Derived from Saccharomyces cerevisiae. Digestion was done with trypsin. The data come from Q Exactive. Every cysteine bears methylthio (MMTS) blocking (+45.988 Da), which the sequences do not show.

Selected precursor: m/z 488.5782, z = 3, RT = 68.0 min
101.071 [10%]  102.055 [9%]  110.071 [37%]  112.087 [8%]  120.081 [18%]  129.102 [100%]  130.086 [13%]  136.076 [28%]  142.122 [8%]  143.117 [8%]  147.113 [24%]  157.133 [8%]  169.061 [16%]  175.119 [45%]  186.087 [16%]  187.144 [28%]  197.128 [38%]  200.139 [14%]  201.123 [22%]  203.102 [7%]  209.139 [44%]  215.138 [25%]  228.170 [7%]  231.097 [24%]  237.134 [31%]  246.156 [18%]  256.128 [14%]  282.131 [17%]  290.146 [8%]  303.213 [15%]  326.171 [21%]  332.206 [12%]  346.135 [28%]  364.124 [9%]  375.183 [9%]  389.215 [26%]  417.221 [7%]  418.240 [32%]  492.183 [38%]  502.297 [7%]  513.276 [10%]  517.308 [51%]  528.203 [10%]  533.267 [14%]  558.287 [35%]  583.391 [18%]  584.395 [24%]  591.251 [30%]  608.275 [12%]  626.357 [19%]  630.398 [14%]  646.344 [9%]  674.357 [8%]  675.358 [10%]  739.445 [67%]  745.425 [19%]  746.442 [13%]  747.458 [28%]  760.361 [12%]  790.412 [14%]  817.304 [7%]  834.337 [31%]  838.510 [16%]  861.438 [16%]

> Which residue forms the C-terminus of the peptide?
The residue is lysine (K).

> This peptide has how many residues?
12 residues in total.

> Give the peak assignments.
147.113 -> y(1), 303.213 -> y(2), 418.240 -> y(3), 517.308 -> y(4), 630.398 -> y(5), 745.425 -> y(6), 364.124 -> b(3), 492.183 -> b(4), 591.251 -> b(5), 834.337 -> b(7), 129.102 -> y(1)-H2O, 130.086 -> y(1)-NH3, 817.304 -> b(7)-NH3, 101.071 -> imm. Q, 110.071 -> imm. H, 112.087 -> imm. R-NH3

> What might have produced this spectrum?
[-17.0265]-QDHQVQDLVDRK (99%)

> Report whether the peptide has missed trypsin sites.
Cleavage was missed after R11, for a total of 1.

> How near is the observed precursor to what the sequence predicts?
Theoretical m/z 488.5794; mass error -2.5 ppm.